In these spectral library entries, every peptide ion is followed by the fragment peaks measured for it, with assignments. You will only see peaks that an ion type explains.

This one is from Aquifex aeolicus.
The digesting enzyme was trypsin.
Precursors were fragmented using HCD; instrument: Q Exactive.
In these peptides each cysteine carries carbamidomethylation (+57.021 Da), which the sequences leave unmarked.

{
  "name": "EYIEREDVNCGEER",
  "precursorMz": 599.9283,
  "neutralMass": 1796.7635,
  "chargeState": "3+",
  "masses": [157.108, 175.118, 265.117, 304.160, 401.178, 490.223, 650.253, 688.283, 696.784, 697.291, 753.337, 764.305, 917.397, 1016.455],
  "heights": [160, 661, 486, 386, 390, 679, 677, 417, 235, 341, 852, 380, 999, 222],
  "ion": ["y_1-H2O", "y_1", "a_2", "y_2", "int RED", "y_4", "y_5", "y_11-NH3^2+", "y_11^2+", "y_11^2+ isotope", "y_12^2+", "y_6", "b_7-H2O", "b_8-H2O"]
}
Conf.: 0.99

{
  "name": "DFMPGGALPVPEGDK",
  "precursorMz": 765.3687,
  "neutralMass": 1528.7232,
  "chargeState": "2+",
  "masses": [155.082, 212.103, 227.102, 235.108, 263.102, 283.140, 299.171, 319.161, 394.141, 396.224, 399.150, 448.202, 527.249, 545.256, 568.801, 595.273, 634.320, 644.326, 676.275, 741.377, 789.362, 854.461, 925.498, 982.523, 1039.540, 1118.586, 1136.594],
  "heights": [64, 112, 19, 599, 606, 396, 20, 86, 37, 404, 56, 26, 59, 844, 516, 20, 78, 37, 24, 999, 28, 202, 62, 123, 273, 22, 757],
  "ion": ["int PG", "int PGG", "int PE", "a_2", "b_2", "int PGGA", "int GGAL", "y_3", "b_3", "int PGGAL", "int PEGD", "y_4", "y_5-H2O", "y_5", "y_12^2+", "int PVPEGD", "y_13^2+", "y_6", "b_7", "y_7", "b_8", "y_8", "y_9", "y_10", "y_11", "y_12-H2O", "y_12"]
}
Conf.: 0.99